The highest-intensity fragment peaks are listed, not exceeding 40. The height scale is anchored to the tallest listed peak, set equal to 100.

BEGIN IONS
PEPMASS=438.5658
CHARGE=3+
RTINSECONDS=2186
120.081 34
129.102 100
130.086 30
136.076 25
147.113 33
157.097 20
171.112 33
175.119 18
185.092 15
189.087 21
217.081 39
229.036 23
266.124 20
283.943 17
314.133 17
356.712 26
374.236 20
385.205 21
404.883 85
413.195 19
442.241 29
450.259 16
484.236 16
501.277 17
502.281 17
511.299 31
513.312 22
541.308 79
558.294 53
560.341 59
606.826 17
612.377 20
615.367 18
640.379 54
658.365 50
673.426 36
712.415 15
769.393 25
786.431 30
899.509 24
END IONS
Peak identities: 147.113: y_1 +K, 374.236: y_3 +QV, 511.299: y_4 +H, 658.365: y_5 +F, 786.431: y_6 +Q, 899.509: y_7 +I, 450.259: y_7(2+), 558.294: y_9(2+) +SE, 606.826: y_10(2+) +P, 404.883: y_10(3+), 129.102: y_1-18, 130.086: y_1-17, 769.393: y_6-17, 385.205: y_6-17(2+), 171.112: a_2, 314.133: int(PSE), 413.195: int(QFH), 120.081: immonium F
Interpretation: TPSEIQFHQVK (prob. 0.99)
Modifications: none | Chemical formula: C59H92N16O18 | Precursor error: -1.5 ppm | Explained intensity: 51% | Bonds covered: 8 of 10 | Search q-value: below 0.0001 | Source protein: Mitogen-activated protein kinase kinase kinase kinase 2 (MAP4K2, Q12851) | Position in protein: 326-336 | Organism: Homo sapiens | Observed mass: 1312.676 Da | Residues the ladder does not order: S3-E4, Q9-V10

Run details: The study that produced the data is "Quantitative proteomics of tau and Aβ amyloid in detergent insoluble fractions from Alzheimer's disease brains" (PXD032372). The specimen is from Homo sapiens. Sample details: material: frontal cortex; clinical group: Alzheimer's disease. Digestion enzyme: trypsin. How were the spectra acquired? On Orbitrap Eclipse, using HCD.